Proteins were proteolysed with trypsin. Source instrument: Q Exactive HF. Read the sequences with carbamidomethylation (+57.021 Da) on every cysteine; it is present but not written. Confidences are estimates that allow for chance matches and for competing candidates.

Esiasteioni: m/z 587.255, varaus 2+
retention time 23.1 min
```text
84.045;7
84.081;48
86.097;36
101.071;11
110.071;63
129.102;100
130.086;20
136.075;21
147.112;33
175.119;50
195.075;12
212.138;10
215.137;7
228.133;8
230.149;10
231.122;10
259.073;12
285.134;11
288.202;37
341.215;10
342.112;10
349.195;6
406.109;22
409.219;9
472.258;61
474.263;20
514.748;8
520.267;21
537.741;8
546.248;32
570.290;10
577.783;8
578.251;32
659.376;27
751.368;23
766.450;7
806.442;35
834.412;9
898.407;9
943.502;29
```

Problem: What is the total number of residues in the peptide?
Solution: It contains 9 residues.

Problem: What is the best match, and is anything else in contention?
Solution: QM[Oxidation]M[Oxidation]YNGELR
Confidence in the match: high

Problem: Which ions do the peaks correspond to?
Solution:
  84.045 Imm-E-H2O
  86.097 Imm-L/I
  101.071 a(1)
  136.075 Imm-Y
  175.119 y(1)
  259.073 b(2)-NH3
  288.202 y(2)
  406.109 b(3)-NH3
  474.263 y(4)
  570.290 y(5)-H2O
  578.251 p-H2O++
  751.368 y(6)
  834.412 y(7)-CH4SO
  898.407 y(7)

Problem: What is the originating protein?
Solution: Inosine-5'-monophosphate dehydrogenase (A0A7M7T9R4), residues 491 to 499.

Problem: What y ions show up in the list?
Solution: y1, y2, y4, y6 and y7.